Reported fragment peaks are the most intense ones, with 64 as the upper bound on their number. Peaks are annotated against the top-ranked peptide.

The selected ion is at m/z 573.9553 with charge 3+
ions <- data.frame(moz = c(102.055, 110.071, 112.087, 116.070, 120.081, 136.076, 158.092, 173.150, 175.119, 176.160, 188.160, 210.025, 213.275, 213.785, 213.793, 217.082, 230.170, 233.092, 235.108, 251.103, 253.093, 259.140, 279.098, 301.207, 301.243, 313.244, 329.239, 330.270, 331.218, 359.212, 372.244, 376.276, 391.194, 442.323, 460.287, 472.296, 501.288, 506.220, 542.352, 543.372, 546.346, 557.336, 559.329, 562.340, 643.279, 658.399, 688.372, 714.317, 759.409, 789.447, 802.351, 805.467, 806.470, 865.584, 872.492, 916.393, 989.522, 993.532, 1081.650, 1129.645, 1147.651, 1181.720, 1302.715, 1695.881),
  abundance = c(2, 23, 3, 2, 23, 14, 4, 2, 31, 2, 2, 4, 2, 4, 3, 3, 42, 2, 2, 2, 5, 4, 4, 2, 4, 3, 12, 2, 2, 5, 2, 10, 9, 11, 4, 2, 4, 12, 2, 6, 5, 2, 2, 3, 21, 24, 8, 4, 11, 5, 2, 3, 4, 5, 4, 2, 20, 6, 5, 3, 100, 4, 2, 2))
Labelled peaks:
175.119 → y1 +R
391.194 → y3 +TD
506.220 → y4 +D
643.279 → y5 +H
714.317 → y6 +A
329.239 → b1 +(+229.16)-V
442.323 → b2 +I
543.372 → b3 +T
658.399 → b4 +N(+0.98)
805.467 → b5 +F
158.092 → y1-NH3
989.522 → b7-NH3
301.243 → a1
110.071 → immonium H
112.087 → immonium R-NH3
120.081 → immonium F
230.170 → tag ion
First choice: (+229.16)-VITN(+0.98)FNSAHDTDR (99%)
Theoretical neutral mass: 1718.8427 Da | Mass error: +0.8 ppm | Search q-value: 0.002 | Source protein: Protein-glutamine gamma-glutamyltransferase E (TGM3, Q08188) | Protein positions: 293-305 | Precursor neutral mass: 1718.844 Da | Residues the ladder does not order: N6-S7, T11-D12

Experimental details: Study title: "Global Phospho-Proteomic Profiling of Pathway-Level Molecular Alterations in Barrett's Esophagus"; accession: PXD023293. Sample species: Homo sapiens. Digestion protease: trypsin. What were the spectra measured on? Q Exactive HF-X. Fragment peaks have been charge-reduced to 1+ wherever their charge could be determined.